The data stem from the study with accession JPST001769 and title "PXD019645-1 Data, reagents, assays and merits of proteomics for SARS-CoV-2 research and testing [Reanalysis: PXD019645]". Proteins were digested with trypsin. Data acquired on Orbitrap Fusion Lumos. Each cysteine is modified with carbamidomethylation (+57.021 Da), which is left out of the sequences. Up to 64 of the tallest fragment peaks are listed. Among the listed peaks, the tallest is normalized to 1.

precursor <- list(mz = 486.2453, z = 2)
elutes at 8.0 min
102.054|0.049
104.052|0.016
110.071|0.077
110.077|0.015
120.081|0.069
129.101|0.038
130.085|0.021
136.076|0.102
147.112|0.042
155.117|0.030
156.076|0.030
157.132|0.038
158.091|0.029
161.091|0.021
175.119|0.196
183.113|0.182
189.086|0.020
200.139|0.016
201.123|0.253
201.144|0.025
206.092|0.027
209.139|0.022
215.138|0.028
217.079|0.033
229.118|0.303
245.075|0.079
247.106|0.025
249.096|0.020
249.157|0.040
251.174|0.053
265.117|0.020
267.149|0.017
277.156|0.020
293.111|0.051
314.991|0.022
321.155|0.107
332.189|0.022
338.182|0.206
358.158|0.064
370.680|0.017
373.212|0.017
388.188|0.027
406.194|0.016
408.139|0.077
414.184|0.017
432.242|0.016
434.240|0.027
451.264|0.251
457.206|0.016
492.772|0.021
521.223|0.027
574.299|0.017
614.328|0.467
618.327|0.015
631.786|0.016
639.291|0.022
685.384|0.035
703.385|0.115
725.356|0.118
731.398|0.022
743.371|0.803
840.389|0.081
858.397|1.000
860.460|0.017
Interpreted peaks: 102.054 [Imm-E], 136.076 [Imm-Y], 158.091 [y1-NH3], 175.119 [y1], 201.123 [a2], 217.079 [int. DE-CO], 229.118 [b2], 245.075 [int. DE], 249.157 [int. YI-CO], 265.117 [int. EY-CO], 277.156 [int. YI], 293.111 [int. EY], 321.155 [y2-NH3], 338.182 [y2], 358.158 [b3], 388.188 [int. EYI-H2O], 406.194 [int. EYI], 408.139 [int. DEY], 434.240 [y3-NH3], 451.264 [y3], 521.223 [b4], 614.328 [y4], 725.356 [y5-H2O], 743.371 [y5], 840.389 [y6-H2O], 858.397 [y6]
Proposed sequence: LDEYIYR, 0.99
Modified residues: none | Theoretical neutral mass: 970.4760 Da | Explained intensity: 78% | Cleavages seen: 6 of 6 | Stretches of unproven order: none